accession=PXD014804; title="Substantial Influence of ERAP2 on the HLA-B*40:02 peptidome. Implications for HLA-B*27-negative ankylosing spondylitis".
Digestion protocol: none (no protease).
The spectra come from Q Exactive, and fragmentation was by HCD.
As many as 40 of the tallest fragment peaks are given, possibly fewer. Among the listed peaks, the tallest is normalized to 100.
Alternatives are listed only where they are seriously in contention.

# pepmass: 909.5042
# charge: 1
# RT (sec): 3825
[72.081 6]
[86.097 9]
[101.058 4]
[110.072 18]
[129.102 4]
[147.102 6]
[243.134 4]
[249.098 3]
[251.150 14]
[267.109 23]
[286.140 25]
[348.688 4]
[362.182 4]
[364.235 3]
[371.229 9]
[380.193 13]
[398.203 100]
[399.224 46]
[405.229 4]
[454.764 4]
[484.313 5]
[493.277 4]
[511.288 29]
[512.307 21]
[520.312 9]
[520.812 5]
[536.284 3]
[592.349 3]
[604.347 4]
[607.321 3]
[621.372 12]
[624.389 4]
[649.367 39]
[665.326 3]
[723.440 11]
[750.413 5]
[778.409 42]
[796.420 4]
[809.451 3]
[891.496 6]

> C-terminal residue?
L/I, that is, leucine or isoleucine.

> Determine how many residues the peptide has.
Residue count: 8.

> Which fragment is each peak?
y3 (398.20); y4 (511.29); y6 (723.44); b3 (286.14); b4 (399.22); b5 (512.31); b6 (649.37); b7 (778.41); y2-H2O (243.13); y3-H2O (380.19); y4-H2O (493.28); a4 (371.23); a5 (484.31); a6 (621.37); a7 (750.41); parent-H2O (891.50); HE-H2O internal (249.10); IH internal (251.15); HE internal (267.11); IIH internal (364.24); immonium V (72.08); immonium L/I (86.10); immonium H (110.07)

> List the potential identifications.
1. ADVIIHEI: 99%

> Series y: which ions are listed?
y3, y4 and y6.